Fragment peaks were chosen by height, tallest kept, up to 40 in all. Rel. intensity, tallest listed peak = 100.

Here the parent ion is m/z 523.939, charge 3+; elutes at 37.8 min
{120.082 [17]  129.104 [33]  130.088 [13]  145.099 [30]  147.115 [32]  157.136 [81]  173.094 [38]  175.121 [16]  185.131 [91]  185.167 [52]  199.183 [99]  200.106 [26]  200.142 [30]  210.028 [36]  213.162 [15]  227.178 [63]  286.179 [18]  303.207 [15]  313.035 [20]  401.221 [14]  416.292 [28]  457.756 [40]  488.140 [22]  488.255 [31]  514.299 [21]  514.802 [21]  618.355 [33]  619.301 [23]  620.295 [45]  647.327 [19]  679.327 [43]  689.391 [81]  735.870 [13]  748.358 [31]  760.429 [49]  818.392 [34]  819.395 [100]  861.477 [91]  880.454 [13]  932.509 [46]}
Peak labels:
  120.082 imm F
  129.104 y_1-H2O
  130.088 y_1-NH3
  147.115 y_1
  185.167 a_2
  213.162 b_2
  647.327 y_12-CH4SO++
  679.327 y_12++
  735.870 y_13++
  880.454 y_8
Sequences that fit:
1) VLSM[+15.9949]DKTDVAAFEK - 0.90
Elemental formula: C68H112N16O24S; Theoretical neutral mass: 1568.7756 Da; Backbone bonds with an ion: 4 of 13; Precursor neutral mass: 1568.795 Da
Likely interfering peptide: IATAASDLGVK [z=2] - b_2 185.131, b_3 286.179, y_3 303.207, y_4 416.292, y_6 618.355, y_7 689.391, y_8 760.429, y_9 861.477

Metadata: Digestion was done with trypsin. The measurements used Q Exactive HF-X as the mass spectrometer and HCD for fragmentation.